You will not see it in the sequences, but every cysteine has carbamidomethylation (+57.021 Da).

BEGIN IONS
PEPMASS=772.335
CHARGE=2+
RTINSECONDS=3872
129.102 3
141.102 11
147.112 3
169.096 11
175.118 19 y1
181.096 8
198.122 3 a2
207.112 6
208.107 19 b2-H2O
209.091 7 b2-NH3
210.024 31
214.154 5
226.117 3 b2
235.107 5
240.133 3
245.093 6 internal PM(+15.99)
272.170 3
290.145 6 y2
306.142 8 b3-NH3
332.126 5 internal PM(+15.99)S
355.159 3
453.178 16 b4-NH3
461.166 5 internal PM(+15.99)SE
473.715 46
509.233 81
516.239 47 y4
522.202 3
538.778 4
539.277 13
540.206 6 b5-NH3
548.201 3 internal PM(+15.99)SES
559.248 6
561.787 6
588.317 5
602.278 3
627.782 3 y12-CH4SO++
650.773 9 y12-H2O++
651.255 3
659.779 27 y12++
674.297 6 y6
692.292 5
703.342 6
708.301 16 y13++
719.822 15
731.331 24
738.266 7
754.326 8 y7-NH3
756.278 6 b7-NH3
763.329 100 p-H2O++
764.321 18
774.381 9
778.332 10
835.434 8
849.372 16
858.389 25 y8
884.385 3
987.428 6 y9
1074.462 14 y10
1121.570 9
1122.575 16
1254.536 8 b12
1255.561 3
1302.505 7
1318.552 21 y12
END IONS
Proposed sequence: QPPM(+15.99)SESPGTPEDR (almost certain)
Modifications: oxidation on M4
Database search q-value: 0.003
Stretches of unproven order: P3-M4, S7-P8, G9-T10, P11-E12

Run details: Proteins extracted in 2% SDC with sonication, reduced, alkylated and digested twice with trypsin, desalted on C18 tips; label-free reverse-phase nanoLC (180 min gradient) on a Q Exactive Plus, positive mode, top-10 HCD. Recorded for this sample: organism: Synechococcus; treatment: cyanophage infection. Digestion of the proteins employed trypsin. Acquired with HCD fragmentation.